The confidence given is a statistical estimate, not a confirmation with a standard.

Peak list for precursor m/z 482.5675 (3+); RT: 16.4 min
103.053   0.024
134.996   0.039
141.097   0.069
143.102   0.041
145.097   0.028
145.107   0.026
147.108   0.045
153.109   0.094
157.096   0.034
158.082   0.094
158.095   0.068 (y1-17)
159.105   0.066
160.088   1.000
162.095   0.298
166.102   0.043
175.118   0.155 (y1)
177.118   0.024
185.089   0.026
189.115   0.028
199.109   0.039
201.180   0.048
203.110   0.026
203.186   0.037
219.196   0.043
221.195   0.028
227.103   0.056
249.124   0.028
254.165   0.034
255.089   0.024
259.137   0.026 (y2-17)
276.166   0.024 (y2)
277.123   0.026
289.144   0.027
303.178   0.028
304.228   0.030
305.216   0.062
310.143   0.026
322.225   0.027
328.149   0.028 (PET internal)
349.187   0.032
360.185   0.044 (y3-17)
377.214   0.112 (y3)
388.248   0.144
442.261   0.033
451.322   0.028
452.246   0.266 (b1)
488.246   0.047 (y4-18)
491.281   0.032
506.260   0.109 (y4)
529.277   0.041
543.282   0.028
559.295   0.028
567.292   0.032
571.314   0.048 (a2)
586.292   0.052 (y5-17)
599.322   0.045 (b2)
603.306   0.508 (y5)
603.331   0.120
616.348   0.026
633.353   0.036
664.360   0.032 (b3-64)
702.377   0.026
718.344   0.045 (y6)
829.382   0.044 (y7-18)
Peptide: [iTRAQ8plex]-M[Oxidation]FEDPETTR
Estimated probability: 0.99
Alternatives: none
Elemental formula: C54[13C]7H96N15[15N]O22S
Calculated monoisotopic mass: 1444.6811 Da
Share of listed intensity explained: 34%
Backbone bonds with an ion: 8 of 8
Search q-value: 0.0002
Measured neutral mass: 1444.681 Da

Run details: The biological material was derived from Mus musculus. Conditions of this sample: material: cultured fibroblast cells; time: 24 h treatment; medium: DMEM with 10% fetal bovine serum; mixed in run: normal NIH-3T3 and Ras-transformed NIH-3T3 cells treated with vehicle (DMSO), geldanamycin, PU-H71 or pochoxime A. Proteins were cut into peptides with trypsin. MS used: TripleTOF 5600.